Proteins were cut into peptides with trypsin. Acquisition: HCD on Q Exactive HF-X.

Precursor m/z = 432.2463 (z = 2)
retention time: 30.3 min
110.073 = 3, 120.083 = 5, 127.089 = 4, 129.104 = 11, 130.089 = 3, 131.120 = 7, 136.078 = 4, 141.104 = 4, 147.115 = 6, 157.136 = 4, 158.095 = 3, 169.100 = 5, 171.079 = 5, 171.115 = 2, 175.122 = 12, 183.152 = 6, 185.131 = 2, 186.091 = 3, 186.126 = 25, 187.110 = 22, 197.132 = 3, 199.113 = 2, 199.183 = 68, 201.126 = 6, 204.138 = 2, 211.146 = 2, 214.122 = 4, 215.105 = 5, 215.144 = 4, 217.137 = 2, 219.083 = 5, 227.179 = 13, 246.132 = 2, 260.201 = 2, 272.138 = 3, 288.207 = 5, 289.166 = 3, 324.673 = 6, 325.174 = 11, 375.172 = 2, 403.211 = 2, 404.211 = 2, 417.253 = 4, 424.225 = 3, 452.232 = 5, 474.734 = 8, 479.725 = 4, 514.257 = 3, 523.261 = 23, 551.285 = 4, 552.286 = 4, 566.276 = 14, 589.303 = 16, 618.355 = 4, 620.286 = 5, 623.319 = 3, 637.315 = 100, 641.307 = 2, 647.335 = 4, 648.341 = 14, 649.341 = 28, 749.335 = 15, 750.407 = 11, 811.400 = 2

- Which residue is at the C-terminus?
  Arginine, written R.

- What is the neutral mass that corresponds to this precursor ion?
  It comes to 862.478 Da, via (m/z − 1.00728) × 2.

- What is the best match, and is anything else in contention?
  LIANYNR
Conf.: 0.99
Could also be: none close

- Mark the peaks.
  {"Y immonium": 136.078, "int(IA-28)": 157.136, "y1-17": 158.095, "y1": 175.122, "int(IA)": 185.131, "int(AN)": 186.091, "a2": 199.183, "b2": 227.179, "y2-17": 272.138, "y2": 289.166, "y3": 452.232, "y4": 566.276, "y5-17": 620.286, "y5": 637.315, "y6": 750.407}

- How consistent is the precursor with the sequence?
  Referenced to the computed m/z of 432.2403, the error is +13.8 ppm.